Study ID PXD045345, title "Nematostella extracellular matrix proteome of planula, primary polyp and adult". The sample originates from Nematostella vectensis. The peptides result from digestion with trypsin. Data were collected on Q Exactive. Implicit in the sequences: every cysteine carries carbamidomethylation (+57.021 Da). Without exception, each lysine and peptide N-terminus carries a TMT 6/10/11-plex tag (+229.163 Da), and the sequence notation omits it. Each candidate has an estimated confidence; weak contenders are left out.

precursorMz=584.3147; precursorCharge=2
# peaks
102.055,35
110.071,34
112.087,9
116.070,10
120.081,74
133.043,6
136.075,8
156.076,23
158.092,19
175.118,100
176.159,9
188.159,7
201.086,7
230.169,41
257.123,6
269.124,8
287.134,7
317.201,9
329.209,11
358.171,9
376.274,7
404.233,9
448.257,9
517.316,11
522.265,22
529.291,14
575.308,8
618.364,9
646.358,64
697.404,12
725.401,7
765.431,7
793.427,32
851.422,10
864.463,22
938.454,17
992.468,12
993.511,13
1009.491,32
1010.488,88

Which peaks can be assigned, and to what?
- y1, 175.12
- y4, 522.27
- y7, 851.42
- b1, 317.20
- b2, 404.23
- b3, 517.32
- b4, 646.36
- b5, 793.43
- b6, 864.46
- b7, 993.51
- y1-NH3, 158.09
- y2-NH3, 287.13
- y3-NH3, 358.17
- a4, 618.36
- a5, 765.43
- prec-H2O²⁺, 575.31
- internal AE, 201.09
- imm(E), 102.06
- imm(R-NH3), 112.09
- imm(F), 120.08
- intact tag, 230.17

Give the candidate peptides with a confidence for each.
1) SSLEFAER (confidence 99%)